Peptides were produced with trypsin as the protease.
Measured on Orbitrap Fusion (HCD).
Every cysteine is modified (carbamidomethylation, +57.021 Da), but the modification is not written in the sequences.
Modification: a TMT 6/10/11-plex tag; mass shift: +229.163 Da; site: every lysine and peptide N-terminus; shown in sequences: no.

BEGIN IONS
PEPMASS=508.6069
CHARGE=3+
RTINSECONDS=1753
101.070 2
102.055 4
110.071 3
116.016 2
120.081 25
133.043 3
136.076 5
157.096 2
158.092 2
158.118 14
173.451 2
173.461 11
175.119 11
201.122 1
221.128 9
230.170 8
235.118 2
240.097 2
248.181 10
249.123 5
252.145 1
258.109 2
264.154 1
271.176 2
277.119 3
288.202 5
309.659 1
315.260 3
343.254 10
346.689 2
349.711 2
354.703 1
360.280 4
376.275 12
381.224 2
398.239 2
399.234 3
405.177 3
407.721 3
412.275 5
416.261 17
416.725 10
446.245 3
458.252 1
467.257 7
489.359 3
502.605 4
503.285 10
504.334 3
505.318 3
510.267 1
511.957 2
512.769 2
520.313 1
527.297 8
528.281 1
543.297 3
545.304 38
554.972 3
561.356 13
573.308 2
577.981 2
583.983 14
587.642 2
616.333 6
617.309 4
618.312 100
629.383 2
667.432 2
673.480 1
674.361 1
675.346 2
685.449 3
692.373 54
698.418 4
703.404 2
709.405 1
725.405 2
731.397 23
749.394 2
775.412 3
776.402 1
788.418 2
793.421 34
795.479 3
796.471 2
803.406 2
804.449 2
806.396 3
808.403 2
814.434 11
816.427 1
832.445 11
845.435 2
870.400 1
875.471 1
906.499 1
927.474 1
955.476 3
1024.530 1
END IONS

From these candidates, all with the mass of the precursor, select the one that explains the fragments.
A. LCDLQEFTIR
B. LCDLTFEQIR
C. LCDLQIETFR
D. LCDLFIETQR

Candidate B: LCDLTFEQIR.

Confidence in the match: firm, 99%
Annotation: 175.12 [y1], 288.20 [y2], 416.26 [y3], 545.30 [y4], 692.37 [y5], 346.69 [y5(2+)], 793.42 [y6], 906.50 [y7], 343.25 [b1], 503.29 [b2], 618.31 [b3], 731.40 [b4], 832.45 [b5], 158.09 [y1-NH3], 271.18 [y2-NH3], 399.23 [y3-NH3], 527.30 [y4-H2O], 528.28 [y4-NH3], 674.36 [y5-H2O], 675.35 [y5-NH3], 775.41 [y6-H2O], 814.43 [b5-H2O], 315.26 [a1], 703.40 [a4], 804.45 [a5], 502.61 [precursor-H2O(3+)], 221.13 [internal-TF-CO], 240.10 [internal-EQ-H2O], 249.12 [internal-TF], 258.11 [internal-EQ], 277.12 [internal-FE], 405.18 [internal-FEQ], 101.07 [Q immonium], 102.06 [E immonium], 120.08 [F immonium], 133.04 [C(cam) immonium], 230.17 [cleaved tag]